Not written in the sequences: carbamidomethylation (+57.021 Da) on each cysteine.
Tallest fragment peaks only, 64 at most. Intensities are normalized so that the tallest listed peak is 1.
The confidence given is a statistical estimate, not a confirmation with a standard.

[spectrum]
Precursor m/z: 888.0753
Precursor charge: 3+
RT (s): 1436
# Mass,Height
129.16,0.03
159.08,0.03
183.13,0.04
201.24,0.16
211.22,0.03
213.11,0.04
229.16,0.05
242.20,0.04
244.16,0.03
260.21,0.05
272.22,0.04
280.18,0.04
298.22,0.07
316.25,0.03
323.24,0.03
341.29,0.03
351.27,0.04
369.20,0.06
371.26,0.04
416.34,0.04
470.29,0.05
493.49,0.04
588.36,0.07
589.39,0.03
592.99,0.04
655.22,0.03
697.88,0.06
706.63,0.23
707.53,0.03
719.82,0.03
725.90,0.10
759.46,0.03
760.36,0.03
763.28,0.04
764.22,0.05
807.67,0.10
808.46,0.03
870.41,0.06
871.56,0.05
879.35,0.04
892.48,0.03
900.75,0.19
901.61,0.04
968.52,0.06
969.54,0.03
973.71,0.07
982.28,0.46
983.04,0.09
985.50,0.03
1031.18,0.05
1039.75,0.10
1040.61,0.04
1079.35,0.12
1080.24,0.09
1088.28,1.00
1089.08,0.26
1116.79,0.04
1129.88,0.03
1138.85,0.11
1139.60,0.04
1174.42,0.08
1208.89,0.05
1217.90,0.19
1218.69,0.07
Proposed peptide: EVSATPDYGESDQVAKPQGDRCPR
Conf.: 0.99
Modified residues: only the fixed ones | Formula: C109H172N34O42S | Precursor error: -1.8 ppm | Organism: Exaiptasia diaphana | Measured neutral mass: 2661.204 Da
Assignments:
272.22,y2
588.36,y4
760.36,y6
985.50,y8
706.63,y12^2
807.67,y14^2
900.75,y16^2
982.28,y17^2
1039.75,y18^2
1088.28,y19^2
725.90,y19^3
1138.85,y20^2
1174.42,y21^2
1217.90,y22^2
229.16,b2
316.25,b3
870.41,y7-H2O
968.52,y8-NH3
298.22,b3-H2O
369.20,b4-H2O
470.29,b5-H2O
201.24,a2
1079.35,y19-H2O^2 or y19-NH3^2
589.39,y4 M+1
969.54,y8-NH3 M+1

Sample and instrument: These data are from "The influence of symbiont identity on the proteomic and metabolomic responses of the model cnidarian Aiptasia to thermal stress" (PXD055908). Sample origin: Exaiptasia diaphana. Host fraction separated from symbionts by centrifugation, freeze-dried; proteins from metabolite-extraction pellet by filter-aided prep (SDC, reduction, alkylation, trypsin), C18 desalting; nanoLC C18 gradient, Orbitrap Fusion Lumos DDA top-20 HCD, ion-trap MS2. Experimental condition: material: host tissue fraction (symbionts removed). Proteins were cut into peptides with trypsin. For these measurements the instrument was Orbitrap Fusion Lumos and fragmentation was done by HCD. Expect fragment mass errors of up to 0.5 m/z.